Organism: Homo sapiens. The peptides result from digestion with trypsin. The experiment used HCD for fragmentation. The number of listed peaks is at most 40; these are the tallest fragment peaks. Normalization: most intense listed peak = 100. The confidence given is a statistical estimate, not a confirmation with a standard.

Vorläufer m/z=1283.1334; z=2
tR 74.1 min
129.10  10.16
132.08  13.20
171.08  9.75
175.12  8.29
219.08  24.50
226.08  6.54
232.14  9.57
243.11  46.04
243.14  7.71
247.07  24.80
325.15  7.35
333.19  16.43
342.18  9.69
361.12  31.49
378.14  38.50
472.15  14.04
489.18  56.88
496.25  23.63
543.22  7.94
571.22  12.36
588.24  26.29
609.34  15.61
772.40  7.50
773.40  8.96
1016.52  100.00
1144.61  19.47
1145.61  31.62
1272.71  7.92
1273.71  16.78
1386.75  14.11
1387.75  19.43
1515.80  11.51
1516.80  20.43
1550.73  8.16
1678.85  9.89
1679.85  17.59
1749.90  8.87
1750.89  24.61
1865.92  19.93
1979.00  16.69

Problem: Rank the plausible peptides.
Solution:
#1 DMNQVLDAYENKKPFYLYTGR (secure, 99%)

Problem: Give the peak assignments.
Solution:
  175.12 y1
  219.08 a2
  232.14 y2
  243.11 int. NQ
  243.14 int. NK
  247.07 b2
  333.19 y3
  342.18 int. NQV
  361.12 b3
  472.15 b4-NH3
  489.18 b4
  496.25 y4
  571.22 b5-NH3
  588.24 b5
  609.34 y5
  772.40 y6
  1016.52 y8
  1144.61 y9
  1272.71 y10
  1386.75 y11
  1387.75 y11 M+1
  1515.80 y12
  1516.80 y12 M+1
  1678.85 y13
  1679.85 y13 M+1
  1749.90 y14

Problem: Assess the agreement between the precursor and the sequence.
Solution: The calculated m/z equals 1283.1258; accordingly, the error equals +6.0 ppm.

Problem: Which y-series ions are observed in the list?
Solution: y1, y2, y3, y4, y5, y6, y8, y9, y10, y11, y12, y13 and y14.